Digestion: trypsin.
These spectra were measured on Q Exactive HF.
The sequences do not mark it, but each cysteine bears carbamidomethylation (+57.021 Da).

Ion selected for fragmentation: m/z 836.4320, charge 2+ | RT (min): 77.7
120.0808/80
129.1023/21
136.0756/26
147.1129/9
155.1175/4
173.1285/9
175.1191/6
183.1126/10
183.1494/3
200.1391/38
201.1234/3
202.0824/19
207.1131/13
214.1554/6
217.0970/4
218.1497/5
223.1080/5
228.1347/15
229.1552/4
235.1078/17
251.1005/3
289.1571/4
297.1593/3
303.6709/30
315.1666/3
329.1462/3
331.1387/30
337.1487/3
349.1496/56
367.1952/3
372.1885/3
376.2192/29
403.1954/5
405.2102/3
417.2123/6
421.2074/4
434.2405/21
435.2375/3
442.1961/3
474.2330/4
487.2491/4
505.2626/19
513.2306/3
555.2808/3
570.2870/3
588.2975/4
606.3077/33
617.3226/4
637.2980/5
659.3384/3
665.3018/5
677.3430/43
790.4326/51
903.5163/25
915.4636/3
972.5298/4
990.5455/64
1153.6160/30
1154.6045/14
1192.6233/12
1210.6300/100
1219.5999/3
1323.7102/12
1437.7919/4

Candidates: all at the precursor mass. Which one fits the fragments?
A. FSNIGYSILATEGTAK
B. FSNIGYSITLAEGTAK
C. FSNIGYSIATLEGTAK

A, FSNIGYSILATEGTAK. Matching the b and y ions to the spectrum gives 14 for A, 12 for B and 12 for C.

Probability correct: 0.99
Annotated peaks:
| m/z | ion |
|---|---|
| 120.0808 | Imm-F |
| 129.1023 | y1-H2O |
| 136.0756 | Imm-Y |
| 147.1129 | y1 |
| 200.1391 | y2-H2O |
| 201.1234 | y2-NH3 |
| 202.0824 | int(SN) |
| 207.1131 | a2 |
| 217.0970 | b2-H2O |
| 218.1497 | y2 |
| 223.1080 | int(YS-CO) |
| 228.1347 | int(NI) |
| 235.1078 | b2 |
| 251.1005 | int(YS) |
| 315.1666 | int(SNI) |
| 331.1387 | b3-H2O |
| 349.1496 | b3 |
| 372.1885 | int(SNIG) |
| 376.2192 | y4 |
| 421.2074 | int(IGYS) |
| 487.2491 | y5-H2O |
| 505.2626 | y5 |
| 588.2975 | y6-H2O |
| 606.3077 | y6 |
| 659.3384 | y7-H2O |
| 665.3018 | b6-NH3 |
| 677.3430 | y7 |
| 790.4326 | y8 |
| 903.5163 | y9 |
| 972.5298 | y10-H2O |
| 990.5455 | y10 |
| 1153.6160 | y11 |
| 1192.6233 | y12-H2O |
| 1210.6300 | y12 |
| 1323.7102 | y13 |